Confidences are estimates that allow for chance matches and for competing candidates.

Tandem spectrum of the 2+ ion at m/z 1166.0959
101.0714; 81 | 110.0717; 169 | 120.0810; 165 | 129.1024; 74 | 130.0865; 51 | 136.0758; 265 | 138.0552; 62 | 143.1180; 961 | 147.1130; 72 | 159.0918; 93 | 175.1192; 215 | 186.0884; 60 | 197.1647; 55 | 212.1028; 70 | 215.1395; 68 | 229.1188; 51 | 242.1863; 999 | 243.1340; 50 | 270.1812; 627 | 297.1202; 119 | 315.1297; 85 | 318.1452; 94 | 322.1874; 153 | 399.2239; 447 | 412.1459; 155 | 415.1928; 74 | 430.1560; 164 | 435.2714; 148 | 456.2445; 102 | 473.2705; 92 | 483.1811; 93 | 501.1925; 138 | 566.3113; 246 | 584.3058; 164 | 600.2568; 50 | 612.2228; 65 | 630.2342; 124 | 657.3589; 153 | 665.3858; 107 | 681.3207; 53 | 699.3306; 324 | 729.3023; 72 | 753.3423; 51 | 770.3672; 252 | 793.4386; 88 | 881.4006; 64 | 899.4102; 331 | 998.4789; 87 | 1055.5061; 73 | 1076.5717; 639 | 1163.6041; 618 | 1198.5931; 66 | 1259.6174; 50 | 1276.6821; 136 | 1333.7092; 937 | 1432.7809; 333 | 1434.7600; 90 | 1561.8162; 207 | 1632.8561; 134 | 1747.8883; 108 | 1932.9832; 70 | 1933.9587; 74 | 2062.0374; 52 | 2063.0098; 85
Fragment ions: [(242.1863, "a2"), (143.1180, "a1"), (1333.7092, "y11"), (1076.5717, "y8"), (270.1812, "b2"), (1163.6041, "y9"), (399.2239, "b3"), (1432.7809, "y12"), (899.4102, "b8"), (699.3306, "b6"), (770.3672, "b7"), (566.3113, "y4"), (175.1192, "y1"), (1561.8162, "y13"), (120.0810, "immonium F"), (430.1560, "int(EGQD)"), (584.3058, "b5"), (322.1874, "y2"), (435.2714, "y3"), (1276.6821, "y10"), (1632.8561, "y14"), (297.1202, "int(EGQ-18)"), (1747.8883, "y15"), (665.3858, "y5"), (456.2445, "b4"), (159.0918, "immonium W"), (793.4386, "y6"), (998.4789, "b9"), (315.1297, "int(EGQ)"), (101.0714, "immonium Q"), (1055.5061, "b10"), (881.4006, "b8-18"), (186.0884, "int(GQ)"), (681.3207, "b6-18"), (753.3423, "b7-17"), (229.1188, "int(VE)")]
Candidates, best first:
* [+57.0215]-IVEGQDAEVGLSPWQVMLFR 0.65
Observed mass: 2330.177 Da

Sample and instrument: The study's record names Homo sapiens and Mus musculus. Conditions of this sample: strain: 4T1 (breast cancer cell line); material: exosomes from cell culture supernatant; extract: sequential ultracentrifugation, tryptic digest. The protein sample was treated with trypsin for digestion. Acquired with HCD fragmentation.